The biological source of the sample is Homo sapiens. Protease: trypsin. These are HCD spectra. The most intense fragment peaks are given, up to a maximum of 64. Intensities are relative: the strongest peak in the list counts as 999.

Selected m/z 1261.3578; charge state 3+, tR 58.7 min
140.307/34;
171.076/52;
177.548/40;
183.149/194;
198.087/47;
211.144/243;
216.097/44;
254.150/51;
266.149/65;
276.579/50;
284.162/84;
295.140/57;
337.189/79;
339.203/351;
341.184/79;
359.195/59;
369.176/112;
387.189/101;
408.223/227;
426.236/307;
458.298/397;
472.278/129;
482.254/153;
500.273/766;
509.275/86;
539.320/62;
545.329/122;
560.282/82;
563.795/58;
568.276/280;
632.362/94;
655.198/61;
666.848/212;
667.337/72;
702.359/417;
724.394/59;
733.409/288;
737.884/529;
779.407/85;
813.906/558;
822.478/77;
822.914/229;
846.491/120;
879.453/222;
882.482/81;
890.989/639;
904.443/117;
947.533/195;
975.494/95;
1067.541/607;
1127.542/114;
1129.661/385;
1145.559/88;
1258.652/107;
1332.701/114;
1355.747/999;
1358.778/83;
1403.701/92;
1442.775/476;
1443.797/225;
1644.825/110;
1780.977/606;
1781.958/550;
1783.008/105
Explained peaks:
mz,ion
458.298,y4
545.329,y5 +S
632.362,y6 +S
733.409,y7 +T
846.491,y8 +I
1129.661,y11 +PSV
1355.747,y13 +PE
1442.775,y14 +S
1780.977,y17 +PIQ
890.989,y17 2+
947.533,y18 2+ +L
387.189,b4
500.273,b5 +L
1067.541,b11
882.482,y17-NH3 2+
369.176,b4-H2O
1644.825,b18-H2O
359.195,a4
472.278,a5
183.149,internal LP-CO
198.087,internal QS-H2O
211.144,internal LP
216.097,internal QS
254.150,internal PVG
266.149,internal PPA
284.162,internal PSV
337.189,internal PPAA
339.203,internal PIQ
408.223,internal PPAAA
426.236,internal PIQS
509.275,internal PPAAAT
568.276,internal PVGGQE
Possible identities: {"ESGLLPVGGQEPPAAATSLLLPIQSPEPSVITSSPLTK": "probable, 90%"}
Modified residues: none
Molecular formula: C169H281N41O56
Precursor error: +3.0 ppm
Intensity explained: 63%
Backbone bonds with an ion: 13 of 37
Stretches of unproven order: E1-L4, P6-E11, P12-L20, P22-Q24, P26-E27, P28-V30, P35-K38